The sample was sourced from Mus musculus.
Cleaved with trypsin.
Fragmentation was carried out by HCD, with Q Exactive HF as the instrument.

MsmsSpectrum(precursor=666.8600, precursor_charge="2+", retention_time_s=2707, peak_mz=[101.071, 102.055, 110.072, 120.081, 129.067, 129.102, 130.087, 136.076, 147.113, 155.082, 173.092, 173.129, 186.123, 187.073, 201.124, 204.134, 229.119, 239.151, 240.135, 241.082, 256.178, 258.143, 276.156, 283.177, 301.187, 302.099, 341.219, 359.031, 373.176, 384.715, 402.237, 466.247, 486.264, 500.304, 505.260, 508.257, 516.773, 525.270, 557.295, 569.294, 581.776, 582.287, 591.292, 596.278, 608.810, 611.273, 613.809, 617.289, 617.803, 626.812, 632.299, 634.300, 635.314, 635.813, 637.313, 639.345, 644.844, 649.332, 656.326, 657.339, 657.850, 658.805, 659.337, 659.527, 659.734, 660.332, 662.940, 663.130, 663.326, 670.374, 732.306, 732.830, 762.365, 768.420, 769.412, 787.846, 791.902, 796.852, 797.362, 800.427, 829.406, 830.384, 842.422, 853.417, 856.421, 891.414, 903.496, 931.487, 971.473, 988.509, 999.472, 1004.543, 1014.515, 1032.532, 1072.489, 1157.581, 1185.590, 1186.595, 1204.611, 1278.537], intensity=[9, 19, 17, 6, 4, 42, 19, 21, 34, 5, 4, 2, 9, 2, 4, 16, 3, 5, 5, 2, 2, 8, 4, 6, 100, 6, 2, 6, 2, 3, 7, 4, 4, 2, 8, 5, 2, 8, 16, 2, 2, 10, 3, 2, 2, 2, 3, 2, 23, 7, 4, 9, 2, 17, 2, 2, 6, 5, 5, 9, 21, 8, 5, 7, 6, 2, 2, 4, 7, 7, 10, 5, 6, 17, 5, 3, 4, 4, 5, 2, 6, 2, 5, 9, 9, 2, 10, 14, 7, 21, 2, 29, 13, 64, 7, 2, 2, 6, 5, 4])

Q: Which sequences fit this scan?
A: VRIMGPNYTPGK
Posterior probability: 99%

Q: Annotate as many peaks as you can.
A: 129.102 y1-H2O+; 130.087 y1-NH3+; 136.076 immonium Y; 147.113 y1+; 186.123 y2-H2O+; 204.134 y2+; 239.151 b2-NH3+; 256.178 b2+; 283.177 y3-H2O+; 301.187 y3+; 384.715 b7++; 402.237 y4+; 466.247 b8++; 500.304 b4+; 508.257 b9-NH3++; 516.773 b9++; 608.810 y11-NH3++; 657.850 precursor-H2O++; 768.420 b7+; 903.496 a8+; 931.487 b8+; 1004.543 a9+; 1014.515 b9-H2O+; 1032.532 b9+; 1186.595 b11+

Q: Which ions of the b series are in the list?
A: b2, b4, b7, b8, b9 and b11.

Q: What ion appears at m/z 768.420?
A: That's b7+ at m/z 768.420, in other words the first 7 residues (VRIMGPN), charge 1+.

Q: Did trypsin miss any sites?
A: 1, located after R2.

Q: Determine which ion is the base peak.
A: The m/z 301.187 peak is y3+, meaning the last 3 residues (PGK), charge 1+.